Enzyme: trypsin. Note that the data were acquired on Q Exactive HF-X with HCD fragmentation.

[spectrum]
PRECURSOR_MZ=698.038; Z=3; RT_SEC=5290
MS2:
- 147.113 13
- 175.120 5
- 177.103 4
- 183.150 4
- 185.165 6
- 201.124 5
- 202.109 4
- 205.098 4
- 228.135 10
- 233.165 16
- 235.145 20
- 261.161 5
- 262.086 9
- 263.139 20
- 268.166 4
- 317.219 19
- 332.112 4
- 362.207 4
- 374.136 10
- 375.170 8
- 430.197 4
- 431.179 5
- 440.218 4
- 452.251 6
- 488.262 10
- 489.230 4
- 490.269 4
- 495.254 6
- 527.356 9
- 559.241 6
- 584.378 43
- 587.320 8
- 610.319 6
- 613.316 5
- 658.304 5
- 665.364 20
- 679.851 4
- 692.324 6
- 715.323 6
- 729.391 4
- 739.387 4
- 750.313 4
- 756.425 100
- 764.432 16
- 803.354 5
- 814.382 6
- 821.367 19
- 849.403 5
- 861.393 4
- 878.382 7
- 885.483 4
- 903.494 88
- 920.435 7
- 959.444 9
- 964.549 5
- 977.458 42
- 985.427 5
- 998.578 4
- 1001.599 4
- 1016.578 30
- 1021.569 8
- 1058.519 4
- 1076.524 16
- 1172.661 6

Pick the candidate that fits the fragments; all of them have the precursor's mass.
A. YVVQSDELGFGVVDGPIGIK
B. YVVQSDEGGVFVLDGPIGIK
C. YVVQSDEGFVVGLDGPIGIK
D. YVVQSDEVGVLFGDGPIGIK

Final answer: D, YVVQSDEVGVLFGDGPIGIK. Looking at matched b and y ions, we get 9 for A, 10 for B, 10 for C and 17 for D.

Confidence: 99%
Explained peaks: {"y1": 147.113, "int. FG-CO": 177.103, "int. FG": 205.098, "int. VQ": 228.135, "int. LF-CO": 233.165, "a2": 235.145, "int. LF": 261.161, "b2": 263.139, "int. GPI": 268.166, "y3": 317.219, "b3": 362.207, "int. SDEV": 431.179, "y9^2": 452.251, "b4": 490.269, "y5": 527.356, "y6": 584.378, "b6": 692.324, "y8": 756.425, "b7-H2O": 803.354, "b7": 821.367, "y9-H2O": 885.483, "y9": 903.494, "b8": 920.435, "b9-H2O": 959.444, "b9": 977.458, "y10": 1016.578, "b10-H2O": 1058.519, "b10": 1076.524, "y12": 1172.661}